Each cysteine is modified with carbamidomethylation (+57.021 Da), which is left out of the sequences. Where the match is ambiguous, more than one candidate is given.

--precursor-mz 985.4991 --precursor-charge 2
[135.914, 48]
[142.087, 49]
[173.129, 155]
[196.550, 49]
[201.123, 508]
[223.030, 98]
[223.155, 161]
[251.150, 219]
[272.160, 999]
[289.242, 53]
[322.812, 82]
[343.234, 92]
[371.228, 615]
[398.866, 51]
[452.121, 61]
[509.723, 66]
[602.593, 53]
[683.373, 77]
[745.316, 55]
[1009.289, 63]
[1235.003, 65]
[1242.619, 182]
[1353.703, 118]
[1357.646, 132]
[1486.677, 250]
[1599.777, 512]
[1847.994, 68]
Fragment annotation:
* 683.37 = y6
* 1242.62 = y11
* 1357.65 = y12 +D
* 1486.68 = y13 +E
* 1599.78 = y14 +I
* 201.12 = b2 +SL
* 272.16 = b3 +A
* 371.23 = b4 +V
* 173.13 = a2
* 343.23 = a4
Proposed peptides:
#1 SLAVIEDACQSLGSTYKK - 90%
Modifications: only the fixed ones
Monoisotopic mass: 1968.9826 Da
Protein match: Putative PLP-dependent glutamine-scyllo-inositol transaminase (NVIE_023850, A0A060HT36)
Species: Nitrososphaera viennensis

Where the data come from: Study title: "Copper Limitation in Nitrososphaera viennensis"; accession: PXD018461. The analysed material came from Nitrososphaera viennensis EN76. Experimental condition: strain: EN76; material: cells; treatment: copper limitation (TETA chelator); time: 13 days; extract: TRIzol protein extract. Cleaved with trypsin. Which instrument? Q Exactive Plus. Processing: isotope clusters collapsed and converted to charge 1; other peaks left as measured.